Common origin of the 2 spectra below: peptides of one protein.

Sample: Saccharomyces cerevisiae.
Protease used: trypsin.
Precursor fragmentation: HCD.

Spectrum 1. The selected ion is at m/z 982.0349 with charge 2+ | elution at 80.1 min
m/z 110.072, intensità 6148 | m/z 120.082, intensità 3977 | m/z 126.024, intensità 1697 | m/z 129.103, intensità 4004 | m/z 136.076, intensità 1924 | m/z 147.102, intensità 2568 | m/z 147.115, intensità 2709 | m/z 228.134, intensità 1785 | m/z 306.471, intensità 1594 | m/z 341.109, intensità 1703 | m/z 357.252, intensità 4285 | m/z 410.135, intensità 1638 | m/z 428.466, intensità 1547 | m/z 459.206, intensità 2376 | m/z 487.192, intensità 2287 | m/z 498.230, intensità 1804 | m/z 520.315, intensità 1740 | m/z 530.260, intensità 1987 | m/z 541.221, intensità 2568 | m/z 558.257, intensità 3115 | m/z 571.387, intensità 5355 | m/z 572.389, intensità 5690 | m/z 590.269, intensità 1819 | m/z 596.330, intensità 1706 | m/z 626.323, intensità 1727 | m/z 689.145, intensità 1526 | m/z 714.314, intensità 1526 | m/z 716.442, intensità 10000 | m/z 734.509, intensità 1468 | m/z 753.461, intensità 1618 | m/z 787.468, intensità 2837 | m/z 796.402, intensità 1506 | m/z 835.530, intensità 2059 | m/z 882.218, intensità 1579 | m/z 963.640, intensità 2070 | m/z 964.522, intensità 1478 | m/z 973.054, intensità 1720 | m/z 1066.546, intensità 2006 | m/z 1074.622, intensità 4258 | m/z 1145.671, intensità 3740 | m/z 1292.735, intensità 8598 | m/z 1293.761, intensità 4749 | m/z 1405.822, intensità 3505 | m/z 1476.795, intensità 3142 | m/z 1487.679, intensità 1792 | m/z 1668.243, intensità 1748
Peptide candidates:
#1 GDASNLIFASSLAPVYPLK	99%
Annotation:
- y6+, 716.442
- y12+, 1292.735
- y3+, 357.252
- y10+, 1074.622
- y1-H2O+, 129.103
- immonium F, 120.082
- y11+, 1145.671
- y13+, 1405.822
- b6+, 558.257
- y7+, 787.468
- y1+, 147.115
- b6-NH3+, 541.221
- a6+, 530.260
- immonium Y, 136.076
- internal-NL, 228.134
- y4+, 520.315

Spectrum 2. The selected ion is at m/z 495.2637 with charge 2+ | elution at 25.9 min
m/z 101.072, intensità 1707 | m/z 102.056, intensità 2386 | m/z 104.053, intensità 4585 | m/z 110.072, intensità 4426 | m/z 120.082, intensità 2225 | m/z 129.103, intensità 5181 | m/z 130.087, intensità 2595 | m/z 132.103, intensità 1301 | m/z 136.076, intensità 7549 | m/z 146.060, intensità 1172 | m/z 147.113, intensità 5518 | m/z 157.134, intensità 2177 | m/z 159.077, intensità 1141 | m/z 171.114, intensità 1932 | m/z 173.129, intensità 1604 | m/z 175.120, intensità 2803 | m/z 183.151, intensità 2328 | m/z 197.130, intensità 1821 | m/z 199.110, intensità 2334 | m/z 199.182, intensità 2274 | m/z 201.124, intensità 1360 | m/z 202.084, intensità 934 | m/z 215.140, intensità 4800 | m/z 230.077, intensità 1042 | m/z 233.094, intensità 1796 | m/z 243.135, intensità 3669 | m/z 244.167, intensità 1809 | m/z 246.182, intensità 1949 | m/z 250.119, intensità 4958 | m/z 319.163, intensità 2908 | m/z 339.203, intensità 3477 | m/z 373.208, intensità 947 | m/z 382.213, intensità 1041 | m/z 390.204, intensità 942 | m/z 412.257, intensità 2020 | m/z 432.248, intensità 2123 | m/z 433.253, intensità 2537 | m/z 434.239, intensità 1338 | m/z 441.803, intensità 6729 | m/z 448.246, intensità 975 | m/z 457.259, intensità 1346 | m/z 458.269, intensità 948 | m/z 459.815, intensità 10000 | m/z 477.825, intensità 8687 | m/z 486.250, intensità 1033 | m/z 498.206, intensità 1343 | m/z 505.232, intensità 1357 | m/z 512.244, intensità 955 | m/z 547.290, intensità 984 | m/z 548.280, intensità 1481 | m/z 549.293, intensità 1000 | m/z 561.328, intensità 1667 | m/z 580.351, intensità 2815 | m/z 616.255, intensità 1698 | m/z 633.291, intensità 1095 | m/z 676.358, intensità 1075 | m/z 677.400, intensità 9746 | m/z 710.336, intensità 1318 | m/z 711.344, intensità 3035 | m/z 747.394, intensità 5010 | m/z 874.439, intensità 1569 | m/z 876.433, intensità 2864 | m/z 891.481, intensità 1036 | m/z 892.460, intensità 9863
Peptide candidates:
#1 IEADLSDVK	99%
Annotation:
- y1+, 147.113
- y1-H2O+, 129.103
- y7+, 747.394
- a2+, 215.140
- b2+, 243.135
- y8+, 876.433
- y1-NH3+, 130.087
- immonium E, 102.056
- y2+, 246.182
- y5+, 561.328
- y6+, 676.358
- p-H2O++, 486.250
- y4+, 448.246

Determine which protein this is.
Putative ATP-dependent helicase IRC3 (IRC3, Q06683).

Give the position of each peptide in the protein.
IEADLSDVK (233-241), GDASNLIFASSLAPVYPLK (655-673).

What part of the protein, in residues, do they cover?
Covered: 28 of 689 residues = 4%.